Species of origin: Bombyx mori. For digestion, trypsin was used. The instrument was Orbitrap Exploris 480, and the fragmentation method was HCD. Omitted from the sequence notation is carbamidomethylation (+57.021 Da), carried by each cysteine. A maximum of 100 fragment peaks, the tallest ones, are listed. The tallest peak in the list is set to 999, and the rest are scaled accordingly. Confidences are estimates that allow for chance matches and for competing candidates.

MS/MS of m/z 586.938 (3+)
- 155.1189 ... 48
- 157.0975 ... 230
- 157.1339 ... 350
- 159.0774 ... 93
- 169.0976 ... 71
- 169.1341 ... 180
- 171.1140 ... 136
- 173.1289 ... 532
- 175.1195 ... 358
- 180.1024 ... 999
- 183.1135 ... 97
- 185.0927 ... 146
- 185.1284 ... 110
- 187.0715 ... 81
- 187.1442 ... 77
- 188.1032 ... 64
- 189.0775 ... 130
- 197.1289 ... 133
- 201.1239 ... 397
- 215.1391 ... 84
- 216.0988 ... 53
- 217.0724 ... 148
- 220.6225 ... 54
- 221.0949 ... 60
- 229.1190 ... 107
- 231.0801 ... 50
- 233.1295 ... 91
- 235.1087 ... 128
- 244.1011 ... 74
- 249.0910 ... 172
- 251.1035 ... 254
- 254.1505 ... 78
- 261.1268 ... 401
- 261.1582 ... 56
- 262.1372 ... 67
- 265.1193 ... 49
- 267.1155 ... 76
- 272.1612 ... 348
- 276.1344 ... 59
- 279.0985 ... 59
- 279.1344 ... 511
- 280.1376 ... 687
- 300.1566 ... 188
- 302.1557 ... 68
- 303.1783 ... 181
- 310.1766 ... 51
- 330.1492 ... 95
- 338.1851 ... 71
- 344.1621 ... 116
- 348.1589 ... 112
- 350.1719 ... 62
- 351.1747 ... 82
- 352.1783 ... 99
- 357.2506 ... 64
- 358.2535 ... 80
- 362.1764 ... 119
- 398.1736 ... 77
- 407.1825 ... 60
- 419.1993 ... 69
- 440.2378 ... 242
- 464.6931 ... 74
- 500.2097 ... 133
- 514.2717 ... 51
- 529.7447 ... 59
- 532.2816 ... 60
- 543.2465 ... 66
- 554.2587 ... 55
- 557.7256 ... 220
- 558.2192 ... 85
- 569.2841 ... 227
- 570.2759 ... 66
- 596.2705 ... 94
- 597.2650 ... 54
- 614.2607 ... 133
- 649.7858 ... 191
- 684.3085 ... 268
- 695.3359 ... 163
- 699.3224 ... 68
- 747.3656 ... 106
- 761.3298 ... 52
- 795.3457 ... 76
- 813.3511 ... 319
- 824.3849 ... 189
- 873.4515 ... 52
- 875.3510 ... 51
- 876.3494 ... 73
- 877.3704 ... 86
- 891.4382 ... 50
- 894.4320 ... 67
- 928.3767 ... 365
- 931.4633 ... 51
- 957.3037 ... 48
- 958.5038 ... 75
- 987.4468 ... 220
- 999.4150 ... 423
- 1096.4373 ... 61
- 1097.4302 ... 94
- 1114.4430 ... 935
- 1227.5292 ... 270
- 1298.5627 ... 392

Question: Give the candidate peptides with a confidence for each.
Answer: IM[Oxidation]TVAIDADEDEHQR
Estimated confidence: 0.99
Next best: nothing close

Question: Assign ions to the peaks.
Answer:
m/z 1114.4430: y9
m/z 999.4150: y8
m/z 261.1268: b2
m/z 1298.5627: y11
m/z 928.3767: y7
m/z 175.1195: y1
m/z 272.1612: internal-TVA
m/z 813.3511: y6
m/z 1227.5292: y10
m/z 684.3085: y5
m/z 440.2378: y3
m/z 569.2841: y4
m/z 557.7256: y9^2+
m/z 649.7858: y11^2+
m/z 300.1566: internal-AID
m/z 303.1783: y2
m/z 197.1289: b2-64
m/z 500.2097: y8^2+
m/z 362.1764: b3
m/z 344.1621: b3-18
m/z 348.1589: internal-M[Oxidation]TV
m/z 330.1492: internal-M[Oxidation]TV-18
m/z 233.1295: a2
m/z 254.1505: internal-TVA-18
m/z 398.1736: y6-18^2+
m/z 795.3457: y6-18
m/z 464.6931: y7^2+
m/z 419.1993: internal-M[Oxidation]TVA
m/z 699.3224: y12^2+
m/z 1096.4373: y9-18
m/z 407.1825: y6^2+
m/z 532.2816: b5
m/z 220.6225: y3^2+
m/z 514.2717: b5-18

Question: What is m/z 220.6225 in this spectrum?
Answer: m/z 220.6225 = y3^2+; the last 3 residues (HQR), charge 2+.

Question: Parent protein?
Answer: Protein disulfide-isomerase (PDI, Q9GPH2), residues 284 to 298.

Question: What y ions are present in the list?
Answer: y1, y2, y3, y4, y5, y6, y7, y8, y9, y10, y11 and y12.